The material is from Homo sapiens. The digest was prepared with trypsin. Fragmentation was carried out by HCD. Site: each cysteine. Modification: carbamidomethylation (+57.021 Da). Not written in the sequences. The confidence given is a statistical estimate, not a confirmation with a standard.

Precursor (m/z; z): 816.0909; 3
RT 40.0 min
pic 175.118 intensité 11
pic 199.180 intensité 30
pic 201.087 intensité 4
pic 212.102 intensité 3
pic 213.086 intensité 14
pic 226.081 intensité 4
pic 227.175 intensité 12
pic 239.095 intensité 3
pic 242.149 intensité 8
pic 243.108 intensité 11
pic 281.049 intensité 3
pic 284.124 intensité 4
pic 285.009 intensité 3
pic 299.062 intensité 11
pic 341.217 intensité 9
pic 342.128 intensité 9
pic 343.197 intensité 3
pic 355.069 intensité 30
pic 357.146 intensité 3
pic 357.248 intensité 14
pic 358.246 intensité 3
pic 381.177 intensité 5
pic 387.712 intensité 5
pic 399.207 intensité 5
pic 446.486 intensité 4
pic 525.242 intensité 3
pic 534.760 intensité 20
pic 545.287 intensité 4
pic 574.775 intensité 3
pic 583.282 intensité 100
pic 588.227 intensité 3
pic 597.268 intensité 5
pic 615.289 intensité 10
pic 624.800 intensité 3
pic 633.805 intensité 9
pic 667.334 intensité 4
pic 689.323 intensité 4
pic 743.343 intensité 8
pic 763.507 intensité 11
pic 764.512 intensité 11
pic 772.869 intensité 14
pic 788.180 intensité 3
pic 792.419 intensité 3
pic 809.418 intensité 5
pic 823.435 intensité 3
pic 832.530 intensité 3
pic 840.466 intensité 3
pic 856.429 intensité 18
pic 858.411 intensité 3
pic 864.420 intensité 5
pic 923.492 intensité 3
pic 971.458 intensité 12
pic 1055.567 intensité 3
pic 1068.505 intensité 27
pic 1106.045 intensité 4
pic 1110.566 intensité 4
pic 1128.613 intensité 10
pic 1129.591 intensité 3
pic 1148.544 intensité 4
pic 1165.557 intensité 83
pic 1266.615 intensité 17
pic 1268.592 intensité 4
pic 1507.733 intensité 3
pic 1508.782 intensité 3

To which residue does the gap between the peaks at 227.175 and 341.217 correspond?
Spacing 114.042 -> asparagine (N), residue mass 114.043.

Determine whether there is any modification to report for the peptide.
No modification to report.

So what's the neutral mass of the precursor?
2445.251 Da, obtained as 3 × (m/z − 1.00728).

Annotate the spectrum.
175.118 → y1
399.207 → y3
615.289 → y5
743.343 → y6
856.429 → y7
971.458 → y8
1068.505 → y9
534.760 → y9++
1165.557 → y10
583.282 → y10++
1266.615 → y11
633.805 → y11++
1507.733 → y13
1110.566 → y20++
227.175 → b2
341.217 → b3
840.466 → b8
597.268 → y5-H2O
1148.544 → y10-NH3
574.775 → y10-NH3++
624.800 → y11-H2O++
689.323 → y12-NH3++
923.492 → y17-H2O++
823.435 → b8-NH3
199.180 → a2
213.086 → int. PD
242.149 → int. LQ
243.108 → int. NQ
343.197 → int. LQT

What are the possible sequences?
IINQNSVAVLQTPPDIQSEHSR
Match confidence: 99%

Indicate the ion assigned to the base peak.
Peak m/z 583.282 -> y10++: the last 10 residues (PPDIQSEHSR), charge 2+.

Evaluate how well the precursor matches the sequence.
Error -4.2 ppm vs. calculated m/z 816.0943.

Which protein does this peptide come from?
Histone-lysine N-methyltransferase 2C (KMT2C, Q8NEZ4), residues 1208 to 1229.

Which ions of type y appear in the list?
y1, y3, y5, y6, y7, y8, y9, y10, y11, y13 and y20.